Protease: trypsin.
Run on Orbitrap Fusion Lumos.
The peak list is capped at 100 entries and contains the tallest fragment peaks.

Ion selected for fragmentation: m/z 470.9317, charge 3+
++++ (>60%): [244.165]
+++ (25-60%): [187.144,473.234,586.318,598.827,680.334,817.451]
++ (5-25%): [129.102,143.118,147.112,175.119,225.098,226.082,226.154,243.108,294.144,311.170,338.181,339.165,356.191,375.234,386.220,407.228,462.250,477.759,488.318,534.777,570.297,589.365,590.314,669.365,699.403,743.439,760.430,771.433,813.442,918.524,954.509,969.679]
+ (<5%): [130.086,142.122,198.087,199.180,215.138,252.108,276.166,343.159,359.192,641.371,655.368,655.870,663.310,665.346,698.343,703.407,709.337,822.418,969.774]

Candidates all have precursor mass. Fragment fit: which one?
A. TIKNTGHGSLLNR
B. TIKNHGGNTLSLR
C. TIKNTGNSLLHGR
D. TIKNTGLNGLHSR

(B)
A count of matched b and y ions gives 7 for A, 14 for B, 7 for C and 7 for D.

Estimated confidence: high
Peak labels: a2 at 187.144; y11(2+) at 598.827; y8 at 817.451; y3 at 375.234; y9(2+) at 477.759; y11-17(2+) at 590.314; y4 at 488.318; y7 at 760.430; y1 at 175.119; y10(2+) at 534.777; y5 at 589.365; y9 at 954.509; b2 at 215.138; y6 at 703.407; int HGG at 252.108; b8 at 822.418; y12(2+) iso1 at 655.870; y12(2+) at 655.368